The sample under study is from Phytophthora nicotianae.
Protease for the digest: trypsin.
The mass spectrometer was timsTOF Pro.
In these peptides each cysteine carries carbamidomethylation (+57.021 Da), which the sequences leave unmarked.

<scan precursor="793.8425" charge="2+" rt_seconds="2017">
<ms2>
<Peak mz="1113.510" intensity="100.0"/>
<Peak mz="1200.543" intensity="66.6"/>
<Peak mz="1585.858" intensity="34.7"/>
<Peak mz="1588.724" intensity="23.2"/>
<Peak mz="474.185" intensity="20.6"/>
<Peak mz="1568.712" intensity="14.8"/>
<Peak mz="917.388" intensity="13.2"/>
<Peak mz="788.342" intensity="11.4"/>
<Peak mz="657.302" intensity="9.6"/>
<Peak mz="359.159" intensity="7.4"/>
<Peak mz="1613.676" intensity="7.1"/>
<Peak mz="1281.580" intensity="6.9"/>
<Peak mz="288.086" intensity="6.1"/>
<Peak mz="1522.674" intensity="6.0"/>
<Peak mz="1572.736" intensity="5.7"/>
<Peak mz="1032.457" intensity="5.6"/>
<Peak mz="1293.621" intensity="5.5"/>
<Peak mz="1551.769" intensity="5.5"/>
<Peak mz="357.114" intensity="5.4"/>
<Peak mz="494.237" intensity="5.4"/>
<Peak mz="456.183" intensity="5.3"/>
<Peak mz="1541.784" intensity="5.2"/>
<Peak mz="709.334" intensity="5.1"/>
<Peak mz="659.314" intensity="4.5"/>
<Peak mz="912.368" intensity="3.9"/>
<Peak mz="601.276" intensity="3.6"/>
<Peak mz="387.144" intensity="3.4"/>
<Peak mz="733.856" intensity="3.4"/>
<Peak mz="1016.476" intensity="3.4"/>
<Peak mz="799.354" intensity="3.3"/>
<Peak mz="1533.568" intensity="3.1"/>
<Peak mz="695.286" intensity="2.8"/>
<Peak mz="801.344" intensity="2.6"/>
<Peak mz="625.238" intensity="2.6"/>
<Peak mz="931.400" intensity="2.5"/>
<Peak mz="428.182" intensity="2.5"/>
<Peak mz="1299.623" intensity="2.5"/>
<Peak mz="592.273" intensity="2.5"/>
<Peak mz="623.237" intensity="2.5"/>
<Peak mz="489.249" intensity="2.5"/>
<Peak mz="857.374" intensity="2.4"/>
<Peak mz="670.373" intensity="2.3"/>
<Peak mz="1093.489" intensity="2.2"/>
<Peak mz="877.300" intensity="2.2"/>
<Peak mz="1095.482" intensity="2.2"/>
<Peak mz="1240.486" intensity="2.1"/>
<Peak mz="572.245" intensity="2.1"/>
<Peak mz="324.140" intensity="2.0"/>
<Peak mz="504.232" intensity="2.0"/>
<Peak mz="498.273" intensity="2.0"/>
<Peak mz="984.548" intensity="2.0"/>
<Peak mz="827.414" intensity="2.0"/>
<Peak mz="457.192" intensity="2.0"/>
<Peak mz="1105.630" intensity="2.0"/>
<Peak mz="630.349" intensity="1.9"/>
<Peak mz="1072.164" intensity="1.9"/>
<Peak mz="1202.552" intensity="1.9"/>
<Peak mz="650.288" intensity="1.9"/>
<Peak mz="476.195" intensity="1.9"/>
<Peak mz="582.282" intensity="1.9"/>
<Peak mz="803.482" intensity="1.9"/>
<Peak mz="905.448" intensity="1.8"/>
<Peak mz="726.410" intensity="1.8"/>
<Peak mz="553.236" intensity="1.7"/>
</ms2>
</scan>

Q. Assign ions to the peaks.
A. 288.086 -> b3+, 359.159 -> int GDVS, 456.183 -> b5-H2O+, 474.185 -> b5+, 494.237 -> y4+, 553.236 -> b6-H2O+, 592.273 -> y10-NH3++, 657.302 -> y5+, 788.342 -> y6+, 799.354 -> b8+, 912.368 -> b9-H2O+, 917.388 -> y7+, 1016.476 -> y8+, 1095.482 -> y9-H2O+, 1113.510 -> y9+, 1200.543 -> y10+, 1281.580 -> y11-H2O+, 1299.623 -> y11+

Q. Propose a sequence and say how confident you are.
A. DGDVSPVEMYFGDR
Estimated probability: 0.99
Also possible: none

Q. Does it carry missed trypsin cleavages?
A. No, none.

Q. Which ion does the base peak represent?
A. m/z 1113.510 is assigned as y9+, that is, the last 9 residues (PVEMYFGDR), charge 1+.